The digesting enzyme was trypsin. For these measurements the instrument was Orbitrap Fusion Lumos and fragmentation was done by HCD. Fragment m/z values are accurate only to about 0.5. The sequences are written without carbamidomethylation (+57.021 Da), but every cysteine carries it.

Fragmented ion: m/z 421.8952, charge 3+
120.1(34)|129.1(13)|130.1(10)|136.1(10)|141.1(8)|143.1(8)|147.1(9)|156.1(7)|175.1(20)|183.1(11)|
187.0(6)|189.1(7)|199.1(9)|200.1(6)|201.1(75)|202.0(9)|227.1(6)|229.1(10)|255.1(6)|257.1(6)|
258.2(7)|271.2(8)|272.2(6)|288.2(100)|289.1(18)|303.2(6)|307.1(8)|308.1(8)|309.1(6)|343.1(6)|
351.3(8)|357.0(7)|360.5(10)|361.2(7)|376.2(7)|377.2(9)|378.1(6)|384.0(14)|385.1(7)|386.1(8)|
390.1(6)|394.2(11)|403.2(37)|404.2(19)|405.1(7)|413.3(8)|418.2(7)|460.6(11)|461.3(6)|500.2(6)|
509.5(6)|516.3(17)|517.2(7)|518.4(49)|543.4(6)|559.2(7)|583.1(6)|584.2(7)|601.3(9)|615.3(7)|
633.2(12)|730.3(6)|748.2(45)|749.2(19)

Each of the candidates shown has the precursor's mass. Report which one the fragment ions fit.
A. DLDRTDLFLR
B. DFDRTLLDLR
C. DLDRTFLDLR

Which one? C, DLDRTFLDLR. b and y ions with a match: 7 for A, 9 for B and 12 for C.

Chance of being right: 99%
Peak identities:
imm(F)	120.1
y1	175.1
a2	201.1
b2	229.1
y2-NH3	271.2
y2	288.2
y3	403.2
y7(2+)	460.6
b4	500.2
y4	516.3
y4 isotope	517.2
y8(2+)	518.4
b5	601.3
b6	748.2
b6 isotope	749.2